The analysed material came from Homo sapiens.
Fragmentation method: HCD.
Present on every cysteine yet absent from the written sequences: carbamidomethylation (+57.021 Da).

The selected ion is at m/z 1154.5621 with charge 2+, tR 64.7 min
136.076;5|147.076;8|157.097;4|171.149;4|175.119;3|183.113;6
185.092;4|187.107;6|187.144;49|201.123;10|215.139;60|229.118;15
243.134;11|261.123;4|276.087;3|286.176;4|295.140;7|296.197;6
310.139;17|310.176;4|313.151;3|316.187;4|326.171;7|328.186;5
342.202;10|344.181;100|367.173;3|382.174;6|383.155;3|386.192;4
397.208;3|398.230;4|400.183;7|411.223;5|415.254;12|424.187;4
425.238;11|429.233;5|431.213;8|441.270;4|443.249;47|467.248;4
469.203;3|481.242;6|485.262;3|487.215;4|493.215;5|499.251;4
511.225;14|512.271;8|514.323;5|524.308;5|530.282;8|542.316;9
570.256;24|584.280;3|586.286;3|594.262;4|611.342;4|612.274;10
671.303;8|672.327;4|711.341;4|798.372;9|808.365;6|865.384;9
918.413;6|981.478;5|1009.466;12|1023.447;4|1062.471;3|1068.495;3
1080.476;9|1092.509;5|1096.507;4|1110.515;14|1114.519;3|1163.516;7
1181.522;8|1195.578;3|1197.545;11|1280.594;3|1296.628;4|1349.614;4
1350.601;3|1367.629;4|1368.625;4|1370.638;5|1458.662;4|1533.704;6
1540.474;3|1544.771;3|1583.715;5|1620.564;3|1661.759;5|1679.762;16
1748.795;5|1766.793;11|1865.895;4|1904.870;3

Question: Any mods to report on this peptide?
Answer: No.

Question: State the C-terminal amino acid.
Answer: Glutamine, written Q.

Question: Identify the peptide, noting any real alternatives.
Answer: TLEVVSPSQSVTGSAGHTPYYQ (prob. 0.99)

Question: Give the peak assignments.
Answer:
| m/z | ion |
|---|---|
| 136.076 | Y immonium |
| 147.076 | y1 |
| 157.097 | SP-CO internal |
| 183.113 | VT-H2O internal |
| 185.092 | SP internal |
| 187.107 | VS internal |
| 187.144 | a2 |
| 201.123 | VT internal |
| 215.139 | b2 |
| 229.118 | EV internal |
| 243.134 | LE internal |
| 261.123 | PY internal |
| 286.176 | VVS internal |
| 295.140 | PSQ-H2O internal |
| 310.139 | y2 |
| 310.176 | EVV-H2O internal |
| 313.151 | PSQ internal |
| 316.187 | a3 |
| 326.171 | b3-H2O |
| 328.186 | EVV internal |
| 342.202 | LEV internal |
| 344.181 | b3 |
| 367.173 | AGHT internal |
| 400.183 | SPSQ internal |
| 415.254 | a4 |
| 424.187 | PYY internal |
| 425.238 | b4-H2O |
| 441.270 | LEVV internal |
| 443.249 | b4 |
| 499.251 | PSQSV internal |
| 514.323 | a5 |
| 524.308 | b5-H2O |
| 542.316 | b5 |
| 570.256 | y4 |
| 611.342 | b6-H2O |
| 671.303 | y5 |
| 808.365 | y6 |
| 865.384 | y7 |
| 918.413 | y8-H2O |
| 1023.447 | y9 |
| 1062.471 | y10-H2O |
| 1080.476 | y10 |
| 1163.516 | y11-H2O |
| 1181.522 | y11 |
| 1280.594 | y12 |
| 1349.614 | y13-H2O |
| 1350.601 | y13-NH3 |
| 1367.629 | y13 |
| 1368.625 | y13 isotope |
| 1661.759 | y16-H2O |
| 1679.762 | y16 |
| 1748.795 | y17-H2O |
| 1766.793 | y17 |

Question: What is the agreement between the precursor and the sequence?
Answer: +3.4 ppm, based on a calculated m/z of 1154.5582.

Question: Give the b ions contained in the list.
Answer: b2, b3, b4 and b5.

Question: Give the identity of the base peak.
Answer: The peak at m/z 344.181 is the ion b3, which here means the first 3 residues (TLE), charge 1+.

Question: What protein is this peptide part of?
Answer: Microtubule-associated protein 1B (MAP1B, P46821), residues 1317 to 1338.